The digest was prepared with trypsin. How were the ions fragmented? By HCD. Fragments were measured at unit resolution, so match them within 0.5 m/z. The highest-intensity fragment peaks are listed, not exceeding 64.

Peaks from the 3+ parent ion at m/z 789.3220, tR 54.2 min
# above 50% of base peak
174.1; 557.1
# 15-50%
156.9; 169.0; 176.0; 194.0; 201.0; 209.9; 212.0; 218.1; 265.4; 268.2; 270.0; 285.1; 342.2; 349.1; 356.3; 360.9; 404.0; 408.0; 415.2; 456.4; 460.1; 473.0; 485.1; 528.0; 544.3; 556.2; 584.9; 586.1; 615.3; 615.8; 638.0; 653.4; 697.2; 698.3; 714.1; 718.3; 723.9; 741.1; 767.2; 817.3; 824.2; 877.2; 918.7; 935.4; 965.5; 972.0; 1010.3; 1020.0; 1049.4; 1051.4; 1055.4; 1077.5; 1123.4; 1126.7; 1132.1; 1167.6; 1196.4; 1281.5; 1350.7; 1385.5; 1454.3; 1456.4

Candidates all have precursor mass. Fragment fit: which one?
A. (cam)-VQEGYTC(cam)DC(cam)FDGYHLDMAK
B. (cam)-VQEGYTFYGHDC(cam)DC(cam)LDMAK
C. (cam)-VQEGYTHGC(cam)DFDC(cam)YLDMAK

A
Matched fragment ions of the b and y series: 9 for A, 4 for B and 4 for C.

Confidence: good, 85%
Ions assigned:
156.9	b1
201.0	y2-NH3
218.1	y2
285.1	b2
349.1	y3
586.1	b9²⁺
697.2	y6-NH3
714.1	y6
877.2	y7 or b7-H2O
1010.3	b8
1049.4	y9
1196.4	y10